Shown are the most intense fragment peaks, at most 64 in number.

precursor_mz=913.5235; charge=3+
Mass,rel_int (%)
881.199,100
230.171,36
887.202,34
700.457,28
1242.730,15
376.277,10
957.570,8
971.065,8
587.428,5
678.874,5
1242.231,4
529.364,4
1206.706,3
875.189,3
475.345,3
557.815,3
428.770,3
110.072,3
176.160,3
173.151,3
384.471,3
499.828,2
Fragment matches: {"376.28": "y1", "475.35": "y2", "700.46": "y4", "529.36": "y5^2", "587.43": "b1", "428.77": "b4-98^2", "557.82": "b6-98^2", "678.87": "b8-98^2", "971.07": "b11-98^2", "230.17": "whole tag"}
Proposed peptides:
- [+229.1629]-K[+229.1629]AES[+79.9663]EELEVQK[+229.1629]PQVK[+229.1629] (firm)
Modifications: a TMT 6/10/11-plex tag on the N-terminus, a TMT 6/10/11-plex tag on K1, phosphorylation on S4, a TMT 6/10/11-plex tag on K11 and a TMT 6/10/11-plex tag on K15; Calculated mass: 2737.5438 Da; Matched intensity: 36%; Source protein: SRC kinase signaling inhibitor 1 (Srcin1, Q9QWI6); Location: 1107-1121; Organism: Mus musculus

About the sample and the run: Organism(s): Mus musculus. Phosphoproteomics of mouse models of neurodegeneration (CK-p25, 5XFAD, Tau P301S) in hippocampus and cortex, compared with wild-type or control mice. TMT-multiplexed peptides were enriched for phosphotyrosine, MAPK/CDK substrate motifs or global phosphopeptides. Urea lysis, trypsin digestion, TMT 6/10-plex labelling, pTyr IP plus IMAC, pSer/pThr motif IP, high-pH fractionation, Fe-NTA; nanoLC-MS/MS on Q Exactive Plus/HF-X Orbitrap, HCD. Sample details: method: TMT labelled, phosphopeptide enrichment, LC-MS/MS. The peptides come from proteins digested with trypsin. For these spectra the fragmentation method was HCD.